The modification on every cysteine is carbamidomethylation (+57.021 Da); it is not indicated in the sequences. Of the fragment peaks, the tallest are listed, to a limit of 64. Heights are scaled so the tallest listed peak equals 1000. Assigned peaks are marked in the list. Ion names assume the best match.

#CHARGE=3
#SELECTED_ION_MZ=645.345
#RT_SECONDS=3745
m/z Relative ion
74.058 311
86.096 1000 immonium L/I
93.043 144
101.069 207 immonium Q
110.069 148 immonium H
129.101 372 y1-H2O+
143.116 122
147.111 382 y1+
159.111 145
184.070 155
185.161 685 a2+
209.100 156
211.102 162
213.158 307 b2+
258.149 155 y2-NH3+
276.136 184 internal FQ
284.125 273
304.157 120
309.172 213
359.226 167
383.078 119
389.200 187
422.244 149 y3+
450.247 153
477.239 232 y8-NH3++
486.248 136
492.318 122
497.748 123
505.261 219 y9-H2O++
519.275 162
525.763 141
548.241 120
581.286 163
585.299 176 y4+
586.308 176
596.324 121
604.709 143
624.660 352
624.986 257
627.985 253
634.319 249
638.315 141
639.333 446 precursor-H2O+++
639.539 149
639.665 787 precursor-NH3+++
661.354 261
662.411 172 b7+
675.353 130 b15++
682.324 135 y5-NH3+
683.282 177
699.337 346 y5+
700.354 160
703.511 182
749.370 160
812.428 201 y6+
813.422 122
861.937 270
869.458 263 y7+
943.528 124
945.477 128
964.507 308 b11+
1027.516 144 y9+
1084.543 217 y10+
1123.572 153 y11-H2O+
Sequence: IVGIHAAMGGGTGLNYFQK
ID confidence: 90%
Calculated mass: 1932.9880 Da
Cleavages seen: 11 of 18
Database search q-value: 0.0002

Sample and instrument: Sample from Morus alba. Conditions of this sample: material: suspension culture cells; extract: total protein, phenol extraction, tryptic digest; time: 48 h. The proteins had been digested by trypsin. Fragmentation: CID; instrument: 6550 iFunnel Q-TOF LC/MS.